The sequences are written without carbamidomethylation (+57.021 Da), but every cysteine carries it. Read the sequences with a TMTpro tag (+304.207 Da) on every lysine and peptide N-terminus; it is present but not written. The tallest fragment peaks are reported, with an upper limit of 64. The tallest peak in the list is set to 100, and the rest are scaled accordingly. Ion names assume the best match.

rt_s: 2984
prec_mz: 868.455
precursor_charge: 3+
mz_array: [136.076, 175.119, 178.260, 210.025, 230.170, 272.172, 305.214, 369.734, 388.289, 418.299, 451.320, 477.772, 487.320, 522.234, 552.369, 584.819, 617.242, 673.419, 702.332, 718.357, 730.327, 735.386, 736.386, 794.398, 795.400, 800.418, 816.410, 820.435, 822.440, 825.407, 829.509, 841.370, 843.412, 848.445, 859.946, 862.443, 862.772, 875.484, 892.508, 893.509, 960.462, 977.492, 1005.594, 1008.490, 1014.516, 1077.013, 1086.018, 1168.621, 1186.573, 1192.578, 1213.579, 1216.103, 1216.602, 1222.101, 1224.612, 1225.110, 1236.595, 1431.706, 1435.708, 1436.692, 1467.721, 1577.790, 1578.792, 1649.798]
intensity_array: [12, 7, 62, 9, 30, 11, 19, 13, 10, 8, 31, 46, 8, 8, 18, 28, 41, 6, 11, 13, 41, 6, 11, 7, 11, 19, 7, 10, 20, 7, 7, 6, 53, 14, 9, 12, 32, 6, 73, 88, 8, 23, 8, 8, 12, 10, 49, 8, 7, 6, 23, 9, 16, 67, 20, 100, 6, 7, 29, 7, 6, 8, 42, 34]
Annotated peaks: 305.214 -> intact tag, 369.734 -> y3^2, 451.320 -> y1, 477.772 -> y5^2, 584.819 -> y7^2, 718.357 -> b9^2, 825.407 -> b11^2, 848.445 -> b4, 862.443 -> precursor-H2O^3, 862.772 -> precursor-NH3^3, 960.462 -> b5-NH3, 977.492 -> b5, 1077.013 -> b15^2, 1168.621 -> y7, 1435.708 -> b9, 1649.798 -> b11
Top hit: EREEEPVFDVDSEMRK
Confidence: high, 90%
Chemical formula: C99[13C]14H181N25[15N]4O38S
Calculated monoisotopic mass: 2602.3194 Da
Explained intensity: 24%
Bond coverage: 6 of 15
Neutral mass: 2602.343 Da

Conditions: Sampled organism(s): Mus musculus. Recorded for this sample: material: heart. The enzyme used for digestion was trypsin. Tandem mass spectra were obtained on Orbitrap Fusion Lumos by means of HCD fragmentation.